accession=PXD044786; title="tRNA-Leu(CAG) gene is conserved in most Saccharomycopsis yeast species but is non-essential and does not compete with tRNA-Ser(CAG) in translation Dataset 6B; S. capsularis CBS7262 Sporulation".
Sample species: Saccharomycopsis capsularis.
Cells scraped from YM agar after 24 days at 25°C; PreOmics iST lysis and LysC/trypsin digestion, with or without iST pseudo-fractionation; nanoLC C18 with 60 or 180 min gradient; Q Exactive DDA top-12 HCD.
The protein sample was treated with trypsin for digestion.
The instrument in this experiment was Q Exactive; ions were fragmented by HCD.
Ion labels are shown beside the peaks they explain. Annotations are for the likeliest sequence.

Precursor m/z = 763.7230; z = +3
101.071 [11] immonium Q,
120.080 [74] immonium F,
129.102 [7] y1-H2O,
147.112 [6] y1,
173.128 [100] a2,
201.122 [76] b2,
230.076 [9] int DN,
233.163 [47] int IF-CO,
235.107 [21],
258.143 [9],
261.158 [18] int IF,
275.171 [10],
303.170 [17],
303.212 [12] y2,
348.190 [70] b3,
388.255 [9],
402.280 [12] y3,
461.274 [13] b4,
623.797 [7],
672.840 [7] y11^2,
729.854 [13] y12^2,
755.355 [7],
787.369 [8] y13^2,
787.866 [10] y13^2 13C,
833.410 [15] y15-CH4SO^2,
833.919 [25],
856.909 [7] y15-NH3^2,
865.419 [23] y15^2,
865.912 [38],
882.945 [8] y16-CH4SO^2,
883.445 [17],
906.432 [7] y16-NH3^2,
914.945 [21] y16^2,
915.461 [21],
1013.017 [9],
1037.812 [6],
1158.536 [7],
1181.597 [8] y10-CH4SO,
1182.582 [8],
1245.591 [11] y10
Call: SIFIVGVDNVSSQQM(ox)HEVRK - 99%
Modifications: oxidation on M15; Mass error: -4.9 ppm; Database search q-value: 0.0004; Measured neutral mass: 2288.147 Da; Stretches of unproven order: S1-I2, G6-V7, S11-E17